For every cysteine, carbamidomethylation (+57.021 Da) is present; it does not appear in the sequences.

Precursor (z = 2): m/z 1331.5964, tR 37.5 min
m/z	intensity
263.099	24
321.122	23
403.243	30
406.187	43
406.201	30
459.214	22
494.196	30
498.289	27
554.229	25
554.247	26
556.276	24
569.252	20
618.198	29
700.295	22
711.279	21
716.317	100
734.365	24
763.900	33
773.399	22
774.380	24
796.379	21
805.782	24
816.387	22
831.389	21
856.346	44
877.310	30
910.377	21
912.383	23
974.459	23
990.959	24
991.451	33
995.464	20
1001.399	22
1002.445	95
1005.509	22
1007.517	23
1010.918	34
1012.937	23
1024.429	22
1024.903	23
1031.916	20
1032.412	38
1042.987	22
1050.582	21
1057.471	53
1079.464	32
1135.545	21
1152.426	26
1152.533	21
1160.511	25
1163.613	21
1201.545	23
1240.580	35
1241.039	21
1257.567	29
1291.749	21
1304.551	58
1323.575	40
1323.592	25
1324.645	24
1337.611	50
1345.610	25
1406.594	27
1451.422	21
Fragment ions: 406.187 is y3 +CAR, 716.317 is y5 +YF, 1304.551 is y11, 1057.471 is b10
Sequences that fit:
1) SSSTAYM(ox)LLSSLTSEDSAVYFCAR (doubtful, 30%)
2) SSSTAYMQLSSLTSEDSAVYFCAR picked at isotope +1 (doubtful, 25%)
Precursor neutral mass: 2661.178 Da

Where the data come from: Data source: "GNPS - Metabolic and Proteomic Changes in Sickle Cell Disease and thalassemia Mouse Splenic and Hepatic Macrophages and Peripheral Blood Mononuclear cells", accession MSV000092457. The sample was obtained from Mus musculus. Recorded for this sample: material: spleen macrophages; health: beta-thalassemia; genotype: Hbbth3/+ (heterozygous beta1/beta2 globin deletion). Proteins were subjected to digestion with trypsin. What were the spectra measured on? timsTOF Pro 2.